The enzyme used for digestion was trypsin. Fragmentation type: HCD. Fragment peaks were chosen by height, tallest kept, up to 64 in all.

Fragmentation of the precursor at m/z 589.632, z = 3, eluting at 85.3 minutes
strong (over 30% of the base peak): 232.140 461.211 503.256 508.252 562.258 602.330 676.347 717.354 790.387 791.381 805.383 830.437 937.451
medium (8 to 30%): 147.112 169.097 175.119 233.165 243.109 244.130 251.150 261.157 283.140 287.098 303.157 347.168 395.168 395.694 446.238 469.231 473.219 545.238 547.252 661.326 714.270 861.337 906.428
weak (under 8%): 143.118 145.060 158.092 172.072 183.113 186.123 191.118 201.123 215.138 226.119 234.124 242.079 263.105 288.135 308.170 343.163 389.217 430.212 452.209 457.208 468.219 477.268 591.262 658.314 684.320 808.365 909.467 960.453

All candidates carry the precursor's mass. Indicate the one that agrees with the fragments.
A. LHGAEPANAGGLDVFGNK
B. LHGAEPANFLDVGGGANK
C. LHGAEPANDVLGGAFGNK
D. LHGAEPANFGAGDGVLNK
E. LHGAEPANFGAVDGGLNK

Candidate B: LHGAEPANFLDVGGGANK.

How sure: confident
Peak assignments: 147.112 is y1, 169.097 is internal PA, 172.072 is internal GGG, 243.109 is internal GAN, 244.130 is y2-NH3, 251.150 is b2, 261.157 is y2, 283.140 is internal PAN, 303.157 is b6^2, 308.170 is b3, 389.217 is y4, 395.168 is internal HGAE, 395.694 is b8^2, 430.212 is internal PANF, 446.238 is y5, 469.231 is b9^2, 503.256 is y6, 508.252 is b5, 602.330 is y7, 661.326 is b13^2, 676.347 is b7, 717.354 is y8, 790.387 is b8, 830.437 is y9, 937.451 is b9